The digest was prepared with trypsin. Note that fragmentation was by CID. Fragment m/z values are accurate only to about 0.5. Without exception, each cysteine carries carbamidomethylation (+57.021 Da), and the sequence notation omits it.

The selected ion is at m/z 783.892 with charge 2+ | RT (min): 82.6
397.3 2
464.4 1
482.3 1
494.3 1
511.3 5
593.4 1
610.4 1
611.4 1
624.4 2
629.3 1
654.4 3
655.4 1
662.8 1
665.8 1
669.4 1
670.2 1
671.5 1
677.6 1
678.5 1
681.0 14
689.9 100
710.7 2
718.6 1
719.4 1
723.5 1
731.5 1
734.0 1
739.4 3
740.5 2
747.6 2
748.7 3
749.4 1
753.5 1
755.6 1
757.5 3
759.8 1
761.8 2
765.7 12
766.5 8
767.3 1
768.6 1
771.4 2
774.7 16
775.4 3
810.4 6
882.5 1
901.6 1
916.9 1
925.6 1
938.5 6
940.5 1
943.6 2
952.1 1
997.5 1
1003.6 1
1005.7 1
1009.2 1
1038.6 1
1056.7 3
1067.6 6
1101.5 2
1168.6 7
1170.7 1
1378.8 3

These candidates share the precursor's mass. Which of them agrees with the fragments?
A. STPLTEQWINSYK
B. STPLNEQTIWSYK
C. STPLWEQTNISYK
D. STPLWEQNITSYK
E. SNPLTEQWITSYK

A
Tally of matched b and y ions: 15 for A, 7 for B, 8 for C, 7 for D and 5 for E.

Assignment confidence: 0.99
Interpreted peaks: 689.9 is y11++, 774.7 is precursor-H2O++, 681.0 is y11-H2O++, 1168.6 is y9, 938.5 is y7, 1067.6 is y8, 810.4 is y6, 511.3 is y4, 1378.8 is y11, 739.4 is b7-H2O, 757.5 is b7, 1056.7 is b9, 624.4 is y5, 740.5 is b7-H2O isotope